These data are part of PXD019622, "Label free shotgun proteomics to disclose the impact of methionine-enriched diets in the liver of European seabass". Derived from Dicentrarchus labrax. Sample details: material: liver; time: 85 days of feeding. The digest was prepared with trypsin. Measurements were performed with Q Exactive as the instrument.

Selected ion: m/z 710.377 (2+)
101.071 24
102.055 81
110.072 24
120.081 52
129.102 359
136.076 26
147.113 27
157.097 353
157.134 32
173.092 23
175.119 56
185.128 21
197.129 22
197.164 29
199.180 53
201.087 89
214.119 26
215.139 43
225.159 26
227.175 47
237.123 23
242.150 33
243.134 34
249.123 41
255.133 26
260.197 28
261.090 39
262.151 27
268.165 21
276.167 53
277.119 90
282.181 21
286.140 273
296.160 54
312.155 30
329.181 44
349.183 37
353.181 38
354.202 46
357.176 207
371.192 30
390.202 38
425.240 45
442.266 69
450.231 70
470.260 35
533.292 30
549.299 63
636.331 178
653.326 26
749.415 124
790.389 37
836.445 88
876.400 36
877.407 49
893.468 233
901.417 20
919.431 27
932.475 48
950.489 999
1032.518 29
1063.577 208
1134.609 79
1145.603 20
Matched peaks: 102.055 = imm. E | 129.102 = a2 | 157.097 = b2 | 157.134 = int AL-28 | 173.092 = int EA-28 | 175.119 = y1 | 185.128 = int AL | 201.087 = int EA | 242.150 = int ALG | 262.151 = y2 | 286.140 = b3 | 329.181 = a4 | 349.183 = y3 | 357.176 = b4 | 371.192 = int EALG | 442.266 = a5 | 450.231 = y4 | 470.260 = b5 | 549.299 = y5 | 636.331 = y6 | 653.326 = b8-18 | 749.415 = y7 | 836.445 = y8 | 893.468 = y9 | 932.475 = y10-18 | 950.489 = y10 | 1063.577 = y11 | 1134.609 = y12
Likeliest peptide: GVEALGGSLSVTSSR
Probability correct: 0.99
Modified residues: none
Calculated mass: 1418.7365 Da
Share of listed intensity explained: 75%
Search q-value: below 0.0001
Protein match: Ubiquinol-cytochrome c reductase core protein 2a (LOC127356605, A0A8C4GW69)
Position in protein: 108-122
Species: Dicentrarchus labrax
Precursor neutral mass: 1418.739 Da
Residues whose order the peaks leave open: G1-V2
Probably mixed in: FELLEGDDKDLK, 2+, precursor 711.36. Ions: 147.113 = y1 | 260.197 = y2 | 277.119 = b2 | 390.202 = b3 | 790.389 = y7 | 919.431 = y8 | 1032.518 = y9 | 1145.603 = y10